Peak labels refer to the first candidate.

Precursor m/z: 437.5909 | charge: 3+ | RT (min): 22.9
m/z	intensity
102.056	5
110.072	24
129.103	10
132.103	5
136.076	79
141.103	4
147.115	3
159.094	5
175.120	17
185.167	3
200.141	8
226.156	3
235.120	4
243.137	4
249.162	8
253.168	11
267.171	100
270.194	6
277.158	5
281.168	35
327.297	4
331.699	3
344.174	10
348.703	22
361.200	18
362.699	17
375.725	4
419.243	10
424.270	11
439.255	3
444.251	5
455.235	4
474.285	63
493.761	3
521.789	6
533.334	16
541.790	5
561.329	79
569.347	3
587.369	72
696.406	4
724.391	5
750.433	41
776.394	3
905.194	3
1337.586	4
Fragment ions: 175.120 -> y1 +R; 361.200 -> y2 +W; 474.285 -> y3 +L; 587.369 -> y4 +L; 750.433 -> y5 +Y; 375.725 -> y5(2+); 444.251 -> y6(2+) +H; 270.194 -> b2 +LR; 424.270 -> b4 +PG; 561.329 -> b5 +H; 281.168 -> b5(2+); 724.391 -> b6 +Y; 362.699 -> b6(2+); 419.243 -> b7(2+) +L; 344.174 -> y2-NH3; 253.168 -> b2-NH3; 533.334 -> a5; 249.162 -> internal YL-CO; 277.158 -> internal YL; 110.072 -> Imm-H; 136.076 -> Imm-Y; 159.094 -> Imm-W
Best match: LRPGHYLLWR
Confidence: 99%
Modifications: none
Formula: C63H95N19O12
Precursor mass error: +7.7 ppm
Backbone bonds with an ion: 7 of 9
Protein: asparagine synthase (glutamine-hydrolyzing) (asnB, A0A4P6HH42)
Protein positions: 206-215
Precursor neutral mass: 1309.751 Da
Order taken from the database: L1-R2, P3-G4

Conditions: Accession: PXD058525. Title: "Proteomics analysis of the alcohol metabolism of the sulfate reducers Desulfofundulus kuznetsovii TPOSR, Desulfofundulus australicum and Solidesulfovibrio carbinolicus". Recorded for this sample: material: cells; genotype: wild type; treatment: electron donor: ethanol; dose: 20 mM; medium: sulfate basal medium with cobalt and vitamin B12; time: mid-exponential phase. Proteins were proteolysed with trypsin. Acquisition: HCD on Orbitrap Exploris 480.